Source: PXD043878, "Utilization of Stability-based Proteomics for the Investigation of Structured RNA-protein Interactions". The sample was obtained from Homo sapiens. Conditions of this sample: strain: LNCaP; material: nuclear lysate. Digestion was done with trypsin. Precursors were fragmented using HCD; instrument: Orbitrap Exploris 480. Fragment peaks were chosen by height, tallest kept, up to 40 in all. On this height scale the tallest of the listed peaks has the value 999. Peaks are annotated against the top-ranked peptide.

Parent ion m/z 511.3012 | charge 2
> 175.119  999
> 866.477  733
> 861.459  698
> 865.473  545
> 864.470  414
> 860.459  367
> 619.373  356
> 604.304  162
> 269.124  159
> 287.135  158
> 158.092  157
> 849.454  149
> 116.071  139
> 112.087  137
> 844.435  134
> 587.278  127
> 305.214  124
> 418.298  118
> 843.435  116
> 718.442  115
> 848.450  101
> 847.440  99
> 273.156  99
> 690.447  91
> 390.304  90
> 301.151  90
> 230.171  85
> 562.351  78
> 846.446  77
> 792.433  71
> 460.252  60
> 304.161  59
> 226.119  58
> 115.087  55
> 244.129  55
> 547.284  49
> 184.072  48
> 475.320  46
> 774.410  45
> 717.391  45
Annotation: 175.119: y1, 619.373: b4, 604.304: y6, 287.135: y2-NH3, 158.092: y1-NH3, 112.087: immonium R-NH3, 587.278: y6-NH3, 305.214: tag ion, 418.298: b1, 718.442: b5, 690.447: a5, 390.304: a1, 301.151: int. GSGV, 562.351: b3, 460.252: y4, 304.161: y2, 226.119: int. SGV-H2O, 244.129: int. SGV, 547.284: y5, 475.320: b2
Match: [+304.2071]-IGSGVER (99%)
Modified residues: a TMTpro tag on the N-terminus | Molecular formula: C37[13C]7H77N11[15N]2O14 | Error: -1.0 ppm | Explained intensity: 43% | Bonds covered: 6 of 6 | From protein: Heterogeneous nuclear ribonucleoprotein M (HNRNPM, P52272) | Taxon: Homo sapiens | Neutral mass: 1020.588 Da | Order taken from the database: none